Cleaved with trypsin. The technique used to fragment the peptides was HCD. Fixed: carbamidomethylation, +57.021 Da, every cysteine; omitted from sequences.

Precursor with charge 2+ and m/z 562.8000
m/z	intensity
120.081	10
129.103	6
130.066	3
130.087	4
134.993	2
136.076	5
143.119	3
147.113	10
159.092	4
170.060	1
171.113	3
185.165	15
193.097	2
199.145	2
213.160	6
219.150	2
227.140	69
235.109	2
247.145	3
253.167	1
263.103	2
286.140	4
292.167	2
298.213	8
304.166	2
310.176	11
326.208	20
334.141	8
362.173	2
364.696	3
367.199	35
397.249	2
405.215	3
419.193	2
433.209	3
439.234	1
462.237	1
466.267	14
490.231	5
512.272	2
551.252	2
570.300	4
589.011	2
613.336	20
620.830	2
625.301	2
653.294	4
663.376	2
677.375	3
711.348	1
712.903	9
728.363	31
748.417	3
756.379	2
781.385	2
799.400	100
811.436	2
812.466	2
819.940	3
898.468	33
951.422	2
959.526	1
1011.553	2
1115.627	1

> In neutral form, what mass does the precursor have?
1123.585 Da, which is the difference m/z − 1.00728 multiplied by 2.

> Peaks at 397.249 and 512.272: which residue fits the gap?
Measured gap 115.023 versus residue mass 115.027: a match to aspartate (D).

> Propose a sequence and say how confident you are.
[Acetyl]-ALVADFVGYK
How sure: fairly confident, 90%
Other contenders: n/a

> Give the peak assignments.
120.081 -> imm(F), 129.103 -> y1-H2O+, 130.087 -> y1-NH3+, 136.076 -> imm(Y), 143.119 -> internal VA-CO, 147.113 -> y1+, 171.113 -> internal VA, 185.165 -> internal LV-CO, 199.145 -> a2+, 213.160 -> internal LV, 219.150 -> internal FV-CO, 227.140 -> b2+, 235.109 -> internal DF-CO, 247.145 -> internal FV, 263.103 -> internal DF, 286.140 -> internal VAD, 292.167 -> y2-H2O+, 298.213 -> a3+, 304.166 -> internal FVG, 310.176 -> y2+, 326.208 -> b3+, 334.141 -> internal ADF, 362.173 -> internal DFV, 367.199 -> y3+, 397.249 -> b4+, 419.193 -> internal DFVG, 433.209 -> internal VADF, 466.267 -> y4+, 512.272 -> b5+, 613.336 -> y5+, 728.363 -> y6+, 781.385 -> y7-H2O+, 799.400 -> y7+, 898.468 -> y8+, 1011.553 -> y9+

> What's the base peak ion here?
mz=799.400; ion=y7+; description=the last 7 residues (ADFVGYK), charge 1+

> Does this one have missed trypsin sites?
No missed cleavages.

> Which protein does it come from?
Bcl-2-like protein 2 (BCL2L2, Q92843), residues 12 to 21.

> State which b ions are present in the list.
b2, b3, b4 and b5.